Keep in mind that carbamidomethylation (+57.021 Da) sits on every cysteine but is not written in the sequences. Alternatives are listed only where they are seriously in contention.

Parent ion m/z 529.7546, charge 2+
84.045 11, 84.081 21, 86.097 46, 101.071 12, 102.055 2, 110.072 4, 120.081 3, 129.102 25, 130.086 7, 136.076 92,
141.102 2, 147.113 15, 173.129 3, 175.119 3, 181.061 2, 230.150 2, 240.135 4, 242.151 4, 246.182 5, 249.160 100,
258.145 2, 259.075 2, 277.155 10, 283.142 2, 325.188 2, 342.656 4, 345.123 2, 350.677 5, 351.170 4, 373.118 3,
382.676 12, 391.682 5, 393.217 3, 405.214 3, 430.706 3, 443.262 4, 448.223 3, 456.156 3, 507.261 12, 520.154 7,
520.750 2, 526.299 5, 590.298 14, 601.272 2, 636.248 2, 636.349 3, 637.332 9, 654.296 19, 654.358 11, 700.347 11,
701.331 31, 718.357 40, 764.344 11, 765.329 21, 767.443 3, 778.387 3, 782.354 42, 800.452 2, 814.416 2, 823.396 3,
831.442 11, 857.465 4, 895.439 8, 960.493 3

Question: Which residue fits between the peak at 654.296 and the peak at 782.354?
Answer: A gap of 128.058 fits glutamine (Q), residue mass 128.059.

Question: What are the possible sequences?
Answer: YIQM[Oxidation]NM[Oxidation]VK
Assignment confidence: 0.99

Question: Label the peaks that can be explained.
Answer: 84.05 is Imm-Q-NH3 | 84.08 is Imm-K-NH3 | 86.10 is Imm-L/I | 101.07 is Imm-Q | 129.10 is y1-H2O | 130.09 is y1-NH3 | 136.08 is Imm-Y | 147.11 is y1 | 242.15 is IQ internal | 246.18 is y2 | 249.16 is a2 | 277.16 is b2 | 391.68 is y6^2+ | 393.22 is y3 | 405.21 is b3 | 443.26 is y4-CH4SO | 448.22 is y7^2+ | 507.26 is y4 | 520.75 is p-H2O^2+ | 590.30 is y5-CH4SO | 654.30 is y5 | 718.36 is y6-CH4SO | 765.33 is y6-NH3 | 782.35 is y6 | 831.44 is y7-CH4SO | 895.44 is y7

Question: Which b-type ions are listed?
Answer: b2 and b3.

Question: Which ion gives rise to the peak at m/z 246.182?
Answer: The ion y2 accounts for m/z 246.182: the last 2 residues (VK), charge 1+.

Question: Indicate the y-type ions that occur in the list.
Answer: y1, y2, y3, y4, y5, y6 and y7.

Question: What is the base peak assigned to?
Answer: At m/z 249.160: a2, corresponding to the first 2 residues (YI), charge 1+, minus CO.